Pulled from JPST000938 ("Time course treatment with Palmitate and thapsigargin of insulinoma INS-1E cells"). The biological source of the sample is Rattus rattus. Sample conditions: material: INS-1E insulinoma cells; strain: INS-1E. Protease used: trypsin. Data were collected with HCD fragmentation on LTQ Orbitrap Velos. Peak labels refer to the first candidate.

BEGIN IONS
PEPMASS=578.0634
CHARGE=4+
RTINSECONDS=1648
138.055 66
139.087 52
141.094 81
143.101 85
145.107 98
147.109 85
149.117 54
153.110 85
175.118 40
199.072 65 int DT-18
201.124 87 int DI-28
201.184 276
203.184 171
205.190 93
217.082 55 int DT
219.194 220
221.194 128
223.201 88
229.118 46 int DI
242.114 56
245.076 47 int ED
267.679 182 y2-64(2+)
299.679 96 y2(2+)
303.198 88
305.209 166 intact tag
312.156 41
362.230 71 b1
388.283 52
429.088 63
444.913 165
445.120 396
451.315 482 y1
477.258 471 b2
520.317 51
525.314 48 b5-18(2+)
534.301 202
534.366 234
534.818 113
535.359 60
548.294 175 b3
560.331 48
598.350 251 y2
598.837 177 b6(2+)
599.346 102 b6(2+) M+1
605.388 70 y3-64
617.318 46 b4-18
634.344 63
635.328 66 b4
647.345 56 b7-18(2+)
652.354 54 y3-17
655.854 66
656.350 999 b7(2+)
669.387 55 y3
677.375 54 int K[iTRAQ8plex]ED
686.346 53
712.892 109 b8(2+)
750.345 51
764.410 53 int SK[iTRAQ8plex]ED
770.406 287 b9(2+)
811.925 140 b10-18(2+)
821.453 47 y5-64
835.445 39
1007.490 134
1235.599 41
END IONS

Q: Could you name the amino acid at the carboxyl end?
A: Residue: lysine (K).

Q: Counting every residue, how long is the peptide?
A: Length: 13 residues.

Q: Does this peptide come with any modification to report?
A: Yes, this peptide carries an iTRAQ 8-plex tag on the N-terminus, an iTRAQ 8-plex tag on K5, oxidation on M12 and an iTRAQ 8-plex tag on K13.

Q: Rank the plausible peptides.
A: [iTRAQ8plex]-GDASK[iTRAQ8plex]EDIDTAM[Oxidation]K[iTRAQ8plex]
Probability: 0.99

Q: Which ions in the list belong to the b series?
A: b1, b2, b3, b4, b6, b7, b8 and b9.

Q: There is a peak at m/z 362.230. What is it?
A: m/z 362.230 represents b1, namely the first residue (G), charge 1+.

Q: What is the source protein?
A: Hydroxyacyl-coenzyme A dehydrogenase, mitochondrial (Hadh, Q9WVK7, Rattus norvegicus), residues 237 to 249; the same sequence is also encoded elsewhere (other genes: 1).